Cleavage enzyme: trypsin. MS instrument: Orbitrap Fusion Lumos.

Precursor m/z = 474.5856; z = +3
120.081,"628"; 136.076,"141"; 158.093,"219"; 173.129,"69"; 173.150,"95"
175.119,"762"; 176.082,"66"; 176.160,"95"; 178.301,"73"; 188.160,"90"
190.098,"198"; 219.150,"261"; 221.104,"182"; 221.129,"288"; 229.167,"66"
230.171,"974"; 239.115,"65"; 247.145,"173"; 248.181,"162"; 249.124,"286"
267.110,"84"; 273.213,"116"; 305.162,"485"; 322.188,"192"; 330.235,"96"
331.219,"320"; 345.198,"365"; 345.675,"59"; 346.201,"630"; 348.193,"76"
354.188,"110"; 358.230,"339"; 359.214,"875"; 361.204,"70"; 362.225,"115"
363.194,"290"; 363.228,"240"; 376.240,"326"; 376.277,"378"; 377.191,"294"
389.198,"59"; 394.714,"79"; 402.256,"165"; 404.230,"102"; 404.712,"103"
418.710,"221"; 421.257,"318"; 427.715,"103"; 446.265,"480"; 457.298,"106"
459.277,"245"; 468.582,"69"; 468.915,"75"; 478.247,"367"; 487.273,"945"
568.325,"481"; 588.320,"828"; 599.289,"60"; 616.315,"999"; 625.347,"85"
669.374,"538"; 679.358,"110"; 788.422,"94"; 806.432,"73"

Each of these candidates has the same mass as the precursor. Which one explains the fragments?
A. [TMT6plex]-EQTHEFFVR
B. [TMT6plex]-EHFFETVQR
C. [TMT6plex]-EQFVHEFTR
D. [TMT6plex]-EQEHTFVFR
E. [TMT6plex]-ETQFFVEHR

[TMT6plex]-EQEHTFVFR, option D.

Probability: 99%
Fragment annotation:
ion	m/z
imm(F)	120.08
y1-NH3	158.09
y1	175.12
internal-FV-CO	219.15
internal-HT-H2O	221.10
internal-TF-CO	221.13
cleaved tag	230.17
internal-HT	239.12
internal-FV	247.15
internal-TF	249.12
internal-EH	267.11
y2-NH3	305.16
y2	322.19
a1	331.22
internal-TFV	348.19
b1	359.21
b4^2+	377.19
y6-H2O^2+	394.71
y3-NH3	404.23
b5-H2O^2+	418.71
y3	421.26
b5^2+	427.72
a2	459.28
prec-H2O^3+	468.58
prec-H2O^3+ isotope	468.92
b2	487.27
y4	568.33
a3	588.32
b3-NH3	599.29
b3	616.32
y5	669.37
y6-H2O	788.42
y6	806.43